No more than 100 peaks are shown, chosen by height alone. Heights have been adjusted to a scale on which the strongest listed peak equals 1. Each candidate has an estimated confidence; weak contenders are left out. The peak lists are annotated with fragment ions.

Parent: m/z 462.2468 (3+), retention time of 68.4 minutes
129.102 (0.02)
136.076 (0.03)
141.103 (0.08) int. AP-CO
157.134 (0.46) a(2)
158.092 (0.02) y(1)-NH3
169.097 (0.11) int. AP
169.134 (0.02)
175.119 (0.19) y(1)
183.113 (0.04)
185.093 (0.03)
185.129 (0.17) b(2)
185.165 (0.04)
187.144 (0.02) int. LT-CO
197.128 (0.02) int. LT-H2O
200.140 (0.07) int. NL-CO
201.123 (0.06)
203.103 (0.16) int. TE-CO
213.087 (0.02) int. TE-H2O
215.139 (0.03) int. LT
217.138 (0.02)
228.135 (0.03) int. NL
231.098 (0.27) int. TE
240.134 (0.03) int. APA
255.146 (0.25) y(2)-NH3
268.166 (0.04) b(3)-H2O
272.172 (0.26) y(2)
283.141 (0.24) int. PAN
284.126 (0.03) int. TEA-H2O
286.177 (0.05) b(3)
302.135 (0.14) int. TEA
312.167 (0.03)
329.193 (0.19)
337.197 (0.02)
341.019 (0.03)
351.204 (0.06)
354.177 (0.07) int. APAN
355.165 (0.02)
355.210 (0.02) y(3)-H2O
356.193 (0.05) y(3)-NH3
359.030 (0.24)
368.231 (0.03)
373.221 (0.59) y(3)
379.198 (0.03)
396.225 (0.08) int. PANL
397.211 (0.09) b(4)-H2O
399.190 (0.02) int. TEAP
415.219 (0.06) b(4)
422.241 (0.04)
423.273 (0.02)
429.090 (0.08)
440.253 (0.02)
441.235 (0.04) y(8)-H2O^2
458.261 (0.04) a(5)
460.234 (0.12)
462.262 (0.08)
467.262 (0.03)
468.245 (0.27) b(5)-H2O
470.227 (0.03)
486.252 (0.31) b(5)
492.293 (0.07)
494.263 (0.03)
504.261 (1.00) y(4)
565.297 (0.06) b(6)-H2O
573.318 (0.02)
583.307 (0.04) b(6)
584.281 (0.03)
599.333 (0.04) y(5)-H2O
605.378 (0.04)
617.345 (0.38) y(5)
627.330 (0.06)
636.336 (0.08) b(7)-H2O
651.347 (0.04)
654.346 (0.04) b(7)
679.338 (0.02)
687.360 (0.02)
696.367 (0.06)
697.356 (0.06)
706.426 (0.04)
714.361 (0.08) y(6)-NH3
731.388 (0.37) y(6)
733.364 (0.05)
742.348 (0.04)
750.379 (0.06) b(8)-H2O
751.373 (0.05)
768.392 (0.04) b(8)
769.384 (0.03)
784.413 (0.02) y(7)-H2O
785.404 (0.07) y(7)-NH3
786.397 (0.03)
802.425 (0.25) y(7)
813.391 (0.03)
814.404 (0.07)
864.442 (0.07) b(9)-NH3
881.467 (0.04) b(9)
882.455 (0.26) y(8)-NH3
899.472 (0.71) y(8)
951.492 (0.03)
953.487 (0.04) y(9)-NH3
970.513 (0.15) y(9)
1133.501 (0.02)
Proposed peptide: ALTEAPANLMTPR
Estimated confidence: 99%
PTMs: none
Monoisotopic mass: 1383.7180 Da
Share of listed intensity explained: 79%
Backbone bonds with an ion: 11 of 12
Measured neutral mass: 1383.719 Da
Residues the ladder does not order: A1-L2

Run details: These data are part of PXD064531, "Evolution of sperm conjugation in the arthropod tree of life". Conditions of this sample: organism: Cuerna striata; material: spermatostyles (pooled from several males); extract: SDS-PAGE gel slice, in-gel tryptic digest; fraction: gel slice 3. The enzyme used for digestion was trypsin. Acquired on Orbitrap Fusion Lumos.